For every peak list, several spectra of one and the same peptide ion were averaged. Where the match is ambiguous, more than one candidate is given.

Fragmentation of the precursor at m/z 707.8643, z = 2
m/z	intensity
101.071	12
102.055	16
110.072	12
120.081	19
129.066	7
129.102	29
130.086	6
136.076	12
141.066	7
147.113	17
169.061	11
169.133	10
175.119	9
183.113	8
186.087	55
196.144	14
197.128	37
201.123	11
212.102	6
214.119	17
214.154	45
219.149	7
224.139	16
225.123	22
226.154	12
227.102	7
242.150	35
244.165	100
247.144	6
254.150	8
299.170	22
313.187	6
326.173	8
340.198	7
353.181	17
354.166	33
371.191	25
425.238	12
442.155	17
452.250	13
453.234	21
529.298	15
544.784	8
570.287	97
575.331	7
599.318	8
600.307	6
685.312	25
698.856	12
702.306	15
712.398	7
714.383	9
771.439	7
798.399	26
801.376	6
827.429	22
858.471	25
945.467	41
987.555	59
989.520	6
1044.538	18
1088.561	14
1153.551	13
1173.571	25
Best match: QLEVFLDPNDPK, 0.99
PTMs: none
Monoisotopic mass: 1413.7140 Da
Matched intensity: 64%
Peak assignments: 101.071 a1; 102.055 imm E; 120.081 imm F; 129.102 y1-H2O; 130.086 y1-NH3; 147.113 y1; 212.102 internal-PN; 214.154 a2; 219.149 internal-VF-CO; 224.139 b2-H2O; 225.123 b2-NH3; 226.154 y2-H2O; 242.150 b2; 244.165 y2; 247.144 internal-VF; 326.173 internal-LDP; 353.181 b3-H2O; 354.166 b3-NH3; 371.191 b3; 442.155 internal-DPND; 452.250 b4-H2O; 453.234 b4-NH3; 570.287 y5; 599.318 b5-H2O; 600.307 b5-NH3; 685.312 y6; 698.856 parent-H2O 2+; 712.398 b6-H2O; 798.399 y7; 827.429 b7-H2O; 945.467 y8; 1044.538 y9; 1153.551 b10-H2O; 1173.571 y10

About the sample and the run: The biological source of the sample is Escherichia coli. Acquired with HCD fragmentation.